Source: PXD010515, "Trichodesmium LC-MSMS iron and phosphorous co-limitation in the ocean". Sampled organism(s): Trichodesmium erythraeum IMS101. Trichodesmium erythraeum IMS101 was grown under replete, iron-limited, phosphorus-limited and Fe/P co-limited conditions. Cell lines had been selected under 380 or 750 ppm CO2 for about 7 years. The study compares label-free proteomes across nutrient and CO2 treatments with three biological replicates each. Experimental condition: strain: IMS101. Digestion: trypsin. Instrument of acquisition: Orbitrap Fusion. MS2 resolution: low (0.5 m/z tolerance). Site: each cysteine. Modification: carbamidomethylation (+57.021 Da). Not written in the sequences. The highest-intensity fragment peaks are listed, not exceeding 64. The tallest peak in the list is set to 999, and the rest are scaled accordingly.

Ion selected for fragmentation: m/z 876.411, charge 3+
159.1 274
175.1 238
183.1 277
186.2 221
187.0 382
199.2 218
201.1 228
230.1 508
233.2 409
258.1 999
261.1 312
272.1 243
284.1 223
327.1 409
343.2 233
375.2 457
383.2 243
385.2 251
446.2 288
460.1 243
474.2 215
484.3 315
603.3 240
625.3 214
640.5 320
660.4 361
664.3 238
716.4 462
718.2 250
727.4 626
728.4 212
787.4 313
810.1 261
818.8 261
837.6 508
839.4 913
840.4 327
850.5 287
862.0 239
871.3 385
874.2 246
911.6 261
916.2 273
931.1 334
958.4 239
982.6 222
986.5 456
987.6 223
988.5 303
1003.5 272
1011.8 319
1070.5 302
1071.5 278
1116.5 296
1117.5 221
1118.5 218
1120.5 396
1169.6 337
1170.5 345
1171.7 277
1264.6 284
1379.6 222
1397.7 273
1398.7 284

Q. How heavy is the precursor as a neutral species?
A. Neutral mass: 2626.211 Da; formula: (m/z − 1.00728) × 3.

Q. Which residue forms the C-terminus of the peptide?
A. R, arginine.

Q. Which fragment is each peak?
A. 258.1 b2, 839.4 y7, 230.1 a2, 986.5 y8, 1120.5 y19^2+, 871.3 y14^2+, 1169.6 b20-H2O^2+, 840.4 y7 13C, 484.3 y4, 1264.6 y10, 159.1 W immonium, 385.2 y3, 718.2 y18^3+, 272.1 y2, 862.0 y14-H2O^2+, 175.1 y1, 987.6 y8 13C, 625.3 b11^2+

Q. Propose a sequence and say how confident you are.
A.
  AWMSPADQPHQNFMFPEEVLPR | confident

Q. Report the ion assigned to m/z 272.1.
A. Peak at m/z 272.1, assigned y2: the last 2 residues (PR), charge 1+.

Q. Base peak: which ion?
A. At m/z 258.1: b2, corresponding to the first 2 residues (AW), charge 1+.

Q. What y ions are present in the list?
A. y1, y2, y3, y4, y7, y8, y10, y14, y18 and y19.